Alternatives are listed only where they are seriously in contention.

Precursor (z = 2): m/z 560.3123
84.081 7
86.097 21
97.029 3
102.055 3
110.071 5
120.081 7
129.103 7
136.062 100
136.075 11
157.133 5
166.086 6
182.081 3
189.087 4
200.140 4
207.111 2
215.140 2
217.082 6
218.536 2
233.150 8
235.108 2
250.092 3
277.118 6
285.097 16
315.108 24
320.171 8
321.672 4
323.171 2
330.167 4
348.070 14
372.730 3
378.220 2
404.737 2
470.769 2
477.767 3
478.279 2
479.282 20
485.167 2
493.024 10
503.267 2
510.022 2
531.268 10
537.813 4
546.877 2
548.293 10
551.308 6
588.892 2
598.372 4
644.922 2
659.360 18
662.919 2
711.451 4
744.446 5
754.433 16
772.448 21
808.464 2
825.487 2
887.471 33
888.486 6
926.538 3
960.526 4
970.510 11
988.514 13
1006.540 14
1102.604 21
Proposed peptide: RYPNKLDTI (confidence 99%)
Calculated mass: 1118.6084 Da
Precursor error: +1.5 ppm
Bonds covered: 6 of 8
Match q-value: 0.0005
From protein: Lysophosphatidylcholine acyltransferase 1 (LPCAT1, Q8NF37)
Protein positions: 237-245
Taxon: Homo sapiens
Observed mass: 1118.610 Da
Stretches of unproven order: R1-Y2, P3-N4
Fragment matches:
84.081 7 imm(K-NH3)
86.097 21 imm(L/I)
97.029 3 n/a
102.055 3 n/a
110.071 5 n/a
120.081 7 n/a
129.103 7 n/a
136.062 100 n/a
136.075 11 imm(Y)
157.133 5 n/a
166.086 6 n/a
182.081 3 n/a
189.087 4 n/a
200.140 4 n/a
207.111 2 n/a
215.140 2 y2-H2O
217.082 6 n/a
218.536 2 n/a
233.150 8 y2
235.108 2 n/a
250.092 3 n/a
277.118 6 n/a
285.097 16 n/a
315.108 24 n/a
320.171 8 b2
321.672 4 b5-NH3++
323.171 2 n/a
330.167 4 y3-H2O
348.070 14 n/a
372.730 3 n/a
378.220 2 n/a
404.737 2 n/a
470.769 2 n/a
477.767 3 n/a
478.279 2 n/a
479.282 20 n/a
485.167 2 n/a
493.024 10 n/a
503.267 2 n/a
510.022 2 n/a
531.268 10 b4
537.813 4 n/a
546.877 2 n/a
548.293 10 n/a
551.308 6 precursor-H2O++
588.892 2 n/a
598.372 4 n/a
644.922 2 n/a
659.360 18 b5
662.919 2 n/a
711.451 4 n/a
744.446 5 a6
754.433 16 b6-H2O
772.448 21 b6
808.464 2 n/a
825.487 2 n/a
887.471 33 b7
888.486 6 n/a
926.538 3 n/a
960.526 4 a8
970.510 11 b8-H2O
988.514 13 b8
1006.540 14 n/a
1102.604 21 n/a

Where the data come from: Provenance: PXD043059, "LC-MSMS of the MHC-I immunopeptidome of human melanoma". Species sampled: Homo sapiens. Peptides analyzed as is, no protease digest. Instrument used: orbitrap.